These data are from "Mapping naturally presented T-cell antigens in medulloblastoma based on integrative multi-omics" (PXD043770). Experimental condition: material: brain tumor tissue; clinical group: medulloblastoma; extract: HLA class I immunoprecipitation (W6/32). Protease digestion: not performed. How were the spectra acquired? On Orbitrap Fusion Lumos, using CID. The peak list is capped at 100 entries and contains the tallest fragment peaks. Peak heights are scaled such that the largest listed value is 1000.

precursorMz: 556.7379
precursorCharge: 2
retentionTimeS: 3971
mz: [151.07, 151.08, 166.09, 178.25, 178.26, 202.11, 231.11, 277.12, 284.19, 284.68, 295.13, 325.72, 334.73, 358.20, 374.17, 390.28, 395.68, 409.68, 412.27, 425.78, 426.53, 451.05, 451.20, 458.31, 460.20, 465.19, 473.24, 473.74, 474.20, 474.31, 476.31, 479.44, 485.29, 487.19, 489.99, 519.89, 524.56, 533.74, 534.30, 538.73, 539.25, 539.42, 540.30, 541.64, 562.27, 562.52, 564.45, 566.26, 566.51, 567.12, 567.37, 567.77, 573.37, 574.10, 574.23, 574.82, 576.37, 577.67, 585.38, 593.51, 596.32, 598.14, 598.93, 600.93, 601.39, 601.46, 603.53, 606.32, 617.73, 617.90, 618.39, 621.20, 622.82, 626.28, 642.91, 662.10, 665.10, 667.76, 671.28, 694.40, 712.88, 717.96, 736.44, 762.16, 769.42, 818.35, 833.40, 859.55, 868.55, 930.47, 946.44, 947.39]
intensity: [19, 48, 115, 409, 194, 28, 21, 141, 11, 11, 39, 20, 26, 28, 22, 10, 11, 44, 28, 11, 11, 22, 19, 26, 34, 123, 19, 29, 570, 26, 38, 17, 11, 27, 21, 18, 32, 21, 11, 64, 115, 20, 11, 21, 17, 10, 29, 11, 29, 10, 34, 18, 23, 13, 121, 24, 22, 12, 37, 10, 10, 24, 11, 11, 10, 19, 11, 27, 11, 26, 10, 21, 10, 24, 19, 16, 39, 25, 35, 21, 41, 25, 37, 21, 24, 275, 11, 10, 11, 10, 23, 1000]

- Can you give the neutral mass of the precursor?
  In daltons, 1111.461, from (m/z − 1.00728) × 2.

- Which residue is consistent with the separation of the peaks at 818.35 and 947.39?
  The spacing comes out at 129.04. That corresponds to glutamate (E), residue mass 129.04.

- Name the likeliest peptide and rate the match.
  1. SHFDSPFEF, 99%

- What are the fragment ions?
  {"y1": 166.09, "y2-H2O": 277.12, "y2": 295.13, "int(PFE)": 374.17, "b7++": 409.68, "b8-H2O++": 465.19, "b8++": 474.20, "b4": 487.19, "y4": 539.25, "b5": 574.23, "y5": 626.28, "b6": 671.28, "b7": 818.35, "b8": 947.39}

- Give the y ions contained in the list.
  y1, y2, y4 and y5.

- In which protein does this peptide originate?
  DnaJ homolog subfamily B member 6 (DNAJB6, O75190), residues 81 to 89.